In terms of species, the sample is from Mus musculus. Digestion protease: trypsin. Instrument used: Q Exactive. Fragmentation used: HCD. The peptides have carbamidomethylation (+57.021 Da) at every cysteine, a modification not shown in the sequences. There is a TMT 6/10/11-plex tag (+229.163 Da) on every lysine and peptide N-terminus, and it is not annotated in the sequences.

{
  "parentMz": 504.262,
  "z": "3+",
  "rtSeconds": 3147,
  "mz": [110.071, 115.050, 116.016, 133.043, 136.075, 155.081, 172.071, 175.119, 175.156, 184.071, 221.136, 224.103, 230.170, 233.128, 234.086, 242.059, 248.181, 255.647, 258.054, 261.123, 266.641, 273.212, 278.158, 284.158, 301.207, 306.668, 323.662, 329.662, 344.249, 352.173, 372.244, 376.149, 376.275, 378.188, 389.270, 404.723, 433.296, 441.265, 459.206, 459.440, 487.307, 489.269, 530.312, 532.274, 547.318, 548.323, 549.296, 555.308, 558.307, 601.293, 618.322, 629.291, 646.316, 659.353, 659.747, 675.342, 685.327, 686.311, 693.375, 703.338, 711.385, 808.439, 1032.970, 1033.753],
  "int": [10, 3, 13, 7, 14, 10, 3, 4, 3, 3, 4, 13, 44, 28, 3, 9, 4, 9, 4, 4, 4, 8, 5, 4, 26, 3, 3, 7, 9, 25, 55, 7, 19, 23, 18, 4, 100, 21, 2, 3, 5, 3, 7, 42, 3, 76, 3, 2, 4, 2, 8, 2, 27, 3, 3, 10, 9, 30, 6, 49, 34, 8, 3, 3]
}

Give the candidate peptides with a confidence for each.
AACNGPYDGK - almost certain

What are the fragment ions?
| m/z | ion |
|---|---|
| 133.043 | Imm-C(cam) |
| 136.075 | Imm-Y |
| 155.081 | internal GP |
| 172.071 | internal NG |
| 230.170 | cleaved tag |
| 233.128 | internal PY-CO |
| 261.123 | internal PY |
| 273.212 | a_1+ |
| 301.207 | b_1+ |
| 344.249 | a_2+ |
| 372.244 | b_2+ |
| 376.149 | internal PYD |
| 376.275 | y_1+ |
| 404.723 | y_5++ |
| 433.296 | y_2+ |
| 530.312 | y_3-H2O+ |
| 532.274 | b_3+ |
| 548.323 | y_3+ |
| 618.322 | a_4+ |
| 629.291 | b_4-NH3+ |
| 646.316 | b_4+ |
| 675.342 | a_5+ |
| 685.327 | b_5-H2O+ |
| 686.311 | b_5-NH3+ |
| 693.375 | y_4-H2O+ |
| 703.338 | b_5+ |
| 711.385 | y_4+ |
| 808.439 | y_5+ |